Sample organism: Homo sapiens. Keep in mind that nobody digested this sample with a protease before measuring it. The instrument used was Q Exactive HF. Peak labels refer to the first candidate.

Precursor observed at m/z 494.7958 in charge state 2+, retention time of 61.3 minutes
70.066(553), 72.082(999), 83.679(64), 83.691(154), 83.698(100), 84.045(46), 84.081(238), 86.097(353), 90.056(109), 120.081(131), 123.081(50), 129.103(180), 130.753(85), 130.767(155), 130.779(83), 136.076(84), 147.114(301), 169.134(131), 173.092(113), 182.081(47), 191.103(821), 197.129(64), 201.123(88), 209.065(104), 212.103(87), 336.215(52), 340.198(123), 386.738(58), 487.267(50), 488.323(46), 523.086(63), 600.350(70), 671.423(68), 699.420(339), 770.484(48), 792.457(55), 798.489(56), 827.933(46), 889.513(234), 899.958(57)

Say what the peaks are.
| m/z | ion |
|---|---|
| 72.082 | imm. V |
| 191.103 | y2 |
| 70.066 | imm. P |
| 86.097 | imm. L/I |
| 699.420 | b6 |
| 84.081 | imm. K-NH3 |
| 889.513 | y8 |
| 169.134 | a2 |
| 120.081 | imm. F |
| 340.198 | internal PNK |
| 173.092 | y2-H2O |
| 90.056 | y1 |
| 201.123 | internal VT |
| 212.103 | internal PN |
| 600.350 | internal PNKFL |
| 671.423 | a6 |
| 197.129 | b2 |
| 798.489 | b7 |
| 792.457 | y7 |
| 487.267 | internal PNKF |
| 488.323 | internal KFLV |

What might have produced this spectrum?
VPNKFLVTA [very strong, 99%]

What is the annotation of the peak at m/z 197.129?
The m/z 197.129 peak is b2, meaning the first 2 residues (VP), charge 1+.

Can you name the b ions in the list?
b2, b6 and b7.

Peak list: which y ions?
y1, y2, y7 and y8.

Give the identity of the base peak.
m/z 72.082 corresponds to imm. V, i.e. the immonium ion of valine.